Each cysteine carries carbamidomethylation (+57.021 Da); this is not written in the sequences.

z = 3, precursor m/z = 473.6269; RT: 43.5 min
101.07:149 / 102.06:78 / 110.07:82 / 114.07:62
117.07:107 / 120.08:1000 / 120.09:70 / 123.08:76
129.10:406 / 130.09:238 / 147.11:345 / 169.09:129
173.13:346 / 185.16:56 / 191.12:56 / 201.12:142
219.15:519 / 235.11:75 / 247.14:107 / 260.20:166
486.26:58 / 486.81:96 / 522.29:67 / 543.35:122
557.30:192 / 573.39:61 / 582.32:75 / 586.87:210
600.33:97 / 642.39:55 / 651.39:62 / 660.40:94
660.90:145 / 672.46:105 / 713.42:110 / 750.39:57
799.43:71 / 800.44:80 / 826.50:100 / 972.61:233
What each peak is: 147.11: y1, 260.20: y2, 573.39: y5, 672.46: y6, 972.61: y9, 486.81: y9^2, 543.35: y10^2, 586.87: y11^2, 660.40: y12^2, 247.14: b2, 129.10: y1-H2O, 130.09: y1-NH3, 651.39: y12-H2O^2, 486.26: b5-H2O, 219.15: a2, 173.13: internal SI-CO, 201.12: internal SI, 235.11: internal FS, 120.08: immonium F, 660.90: y12^2+i
Putative peptide: VFSIGDKVTVLIK (99%)
PTMs: none
Elemental formula: C67H115N15O18
Calculated mass: 1417.8545 Da
Precursor mass error: +3.1 ppm
Cleavages seen: 8 of 12
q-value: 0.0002
Protein: 4-hydroxy-3-methylbut-2-enyl diphosphate reductase (ispH, B0MJ43)
Organism: Anaerostipes caccae
Neutral mass: 1417.859 Da
Residues the ladder does not order: G5-K7, T9-L11

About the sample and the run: The study covers Anaerostipes caccae and Pseudoramibacter alactolyticus. Sample details: material: cells; time: mid-exponential phase. Digested with trypsin. Spectra were acquired by HCD fragmentation; the instrument was Q Exactive.